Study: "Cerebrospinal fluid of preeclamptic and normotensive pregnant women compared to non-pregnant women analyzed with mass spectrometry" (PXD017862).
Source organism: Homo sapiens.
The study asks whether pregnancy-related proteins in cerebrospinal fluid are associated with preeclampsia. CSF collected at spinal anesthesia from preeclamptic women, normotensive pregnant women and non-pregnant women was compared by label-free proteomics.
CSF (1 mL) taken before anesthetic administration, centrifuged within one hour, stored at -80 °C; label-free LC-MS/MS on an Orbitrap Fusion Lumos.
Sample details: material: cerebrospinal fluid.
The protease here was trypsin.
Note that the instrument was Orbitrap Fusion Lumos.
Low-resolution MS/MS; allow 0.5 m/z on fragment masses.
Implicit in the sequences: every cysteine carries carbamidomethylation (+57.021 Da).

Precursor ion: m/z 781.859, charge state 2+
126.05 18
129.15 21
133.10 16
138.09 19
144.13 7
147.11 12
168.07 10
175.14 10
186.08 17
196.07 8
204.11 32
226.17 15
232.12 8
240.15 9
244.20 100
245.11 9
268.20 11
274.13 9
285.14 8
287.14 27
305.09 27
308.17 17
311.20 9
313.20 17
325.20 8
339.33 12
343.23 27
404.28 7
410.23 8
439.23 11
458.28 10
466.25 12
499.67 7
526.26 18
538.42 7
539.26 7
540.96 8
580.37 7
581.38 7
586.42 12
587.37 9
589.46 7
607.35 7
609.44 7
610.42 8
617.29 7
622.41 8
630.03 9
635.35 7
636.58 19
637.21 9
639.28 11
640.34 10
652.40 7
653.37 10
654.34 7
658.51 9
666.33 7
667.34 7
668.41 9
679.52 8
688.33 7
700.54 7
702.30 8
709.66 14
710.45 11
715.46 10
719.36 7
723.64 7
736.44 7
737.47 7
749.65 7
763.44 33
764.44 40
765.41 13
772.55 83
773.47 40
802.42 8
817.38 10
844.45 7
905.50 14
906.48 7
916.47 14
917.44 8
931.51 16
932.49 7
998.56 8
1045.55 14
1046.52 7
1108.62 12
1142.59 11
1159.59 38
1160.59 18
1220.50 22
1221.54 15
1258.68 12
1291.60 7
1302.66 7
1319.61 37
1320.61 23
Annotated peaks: y1 (147.11); y2 (244.20); y3 (343.23); y4 (458.28); y5 (586.42); y6 (715.46); y7 (844.45); y8 (931.51); y8(2+) (466.25); y9 (1045.55); y10 (1159.59); y10(2+) (580.37); y11 (1258.68); y11(2+) (630.03); b3 (305.09); b4 (404.28); b7 (719.36); b11 (1220.50); b12 (1319.61); y1-H2O (129.15); y2-H2O (226.17); y3-H2O (325.20); y10-NH3 (1142.59); b3-H2O (287.14); b7-NH3 (702.30); b12-NH3 (1302.66); a12 (1291.60); parent-H2O(2+) (772.55); y8 M+1 (932.49); y9 M+1 (1046.52); y10 M+1 (1160.59); b11 M+1 (1221.54); b12 M+1 (1320.61)
Top candidate: GSCVNNSEEKDVPK
Est. probability: 99%
Modified residues: only the fixed ones
Elemental formula: C62H103N19O26S
Calculated mass: 1561.7042 Da
Bond coverage: 11 of 13
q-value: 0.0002